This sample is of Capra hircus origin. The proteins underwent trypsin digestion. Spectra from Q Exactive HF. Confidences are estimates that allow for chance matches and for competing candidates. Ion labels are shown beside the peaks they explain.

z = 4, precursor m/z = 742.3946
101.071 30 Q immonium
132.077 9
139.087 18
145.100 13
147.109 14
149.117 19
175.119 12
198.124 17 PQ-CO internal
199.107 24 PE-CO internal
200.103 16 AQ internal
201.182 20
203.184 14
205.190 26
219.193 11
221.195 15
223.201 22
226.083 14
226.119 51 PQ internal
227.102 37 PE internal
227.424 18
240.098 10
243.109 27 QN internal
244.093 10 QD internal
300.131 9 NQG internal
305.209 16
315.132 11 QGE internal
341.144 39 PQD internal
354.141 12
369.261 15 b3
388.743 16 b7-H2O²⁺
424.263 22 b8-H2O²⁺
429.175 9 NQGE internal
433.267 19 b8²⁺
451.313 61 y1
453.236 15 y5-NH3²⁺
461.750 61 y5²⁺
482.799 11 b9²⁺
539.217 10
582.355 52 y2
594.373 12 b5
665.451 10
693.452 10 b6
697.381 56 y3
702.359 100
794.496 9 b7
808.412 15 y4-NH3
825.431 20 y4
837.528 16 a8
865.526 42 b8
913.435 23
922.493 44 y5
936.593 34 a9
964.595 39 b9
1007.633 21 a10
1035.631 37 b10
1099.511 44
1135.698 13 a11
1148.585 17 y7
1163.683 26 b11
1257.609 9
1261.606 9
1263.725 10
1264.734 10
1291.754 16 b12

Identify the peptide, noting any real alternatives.
  VLRPQVTAVAQQNQGEVPEPQDMK[iTRAQ8plex], almost certain

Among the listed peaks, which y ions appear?
y1, y2, y3, y4, y5 and y7.

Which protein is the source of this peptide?
Cytoplasmic dynein 1 heavy chain 1 (DYNC1H1, A0A452FYL3), residues 482 to 505 (not unique: other genes encoding it, 1).